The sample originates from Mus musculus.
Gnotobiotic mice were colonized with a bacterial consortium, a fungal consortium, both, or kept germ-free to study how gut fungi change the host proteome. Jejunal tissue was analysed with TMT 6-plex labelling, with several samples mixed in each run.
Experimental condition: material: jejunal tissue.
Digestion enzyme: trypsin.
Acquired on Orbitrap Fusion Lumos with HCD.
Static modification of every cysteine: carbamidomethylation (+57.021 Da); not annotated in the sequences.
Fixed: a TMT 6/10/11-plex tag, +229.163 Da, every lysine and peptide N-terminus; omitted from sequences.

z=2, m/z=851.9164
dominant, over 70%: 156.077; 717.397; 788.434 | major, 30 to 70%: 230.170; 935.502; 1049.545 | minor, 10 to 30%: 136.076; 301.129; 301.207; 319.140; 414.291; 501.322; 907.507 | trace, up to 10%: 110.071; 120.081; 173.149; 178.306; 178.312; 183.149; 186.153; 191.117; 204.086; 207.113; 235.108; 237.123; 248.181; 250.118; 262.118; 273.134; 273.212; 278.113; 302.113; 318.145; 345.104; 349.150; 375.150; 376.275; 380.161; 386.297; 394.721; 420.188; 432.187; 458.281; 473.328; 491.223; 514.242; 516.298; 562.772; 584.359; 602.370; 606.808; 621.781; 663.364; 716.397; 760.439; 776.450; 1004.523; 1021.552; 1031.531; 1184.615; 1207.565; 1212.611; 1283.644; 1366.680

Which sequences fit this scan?
ALSTDAFNYATYH (secure, 99%)

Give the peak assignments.
110.071 [immonium H], 120.081 [immonium F], 136.076 [immonium Y], 156.077 [y1], 207.113 [YA-CO internal], 230.170 [tag ion], 235.108 [YA internal], 250.118 [NY-CO internal], 262.118 [FN internal], 273.212 [a1], 278.113 [NY internal], 301.129 [y2-H2O], 301.207 [b1], 319.140 [y2], 349.150 [NYA internal], 375.150 [STDA internal], 386.297 [a2], 414.291 [b2], 420.188 [y3], 473.328 [a3], 491.223 [y4], 501.322 [b3], 584.359 [b4-H2O], 602.370 [b4], 717.397 [b5], 760.439 [a6], 788.434 [b6], 907.507 [a7], 935.502 [b7], 1021.552 [a8], 1031.531 [b8-H2O], 1049.545 [b8], 1184.615 [a9], 1212.611 [b9], 1283.644 [b10], 1366.680 [b11-H2O]

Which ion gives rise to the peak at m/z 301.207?
m/z 301.207 corresponds to b1, i.e. the first residue (A), charge 1+.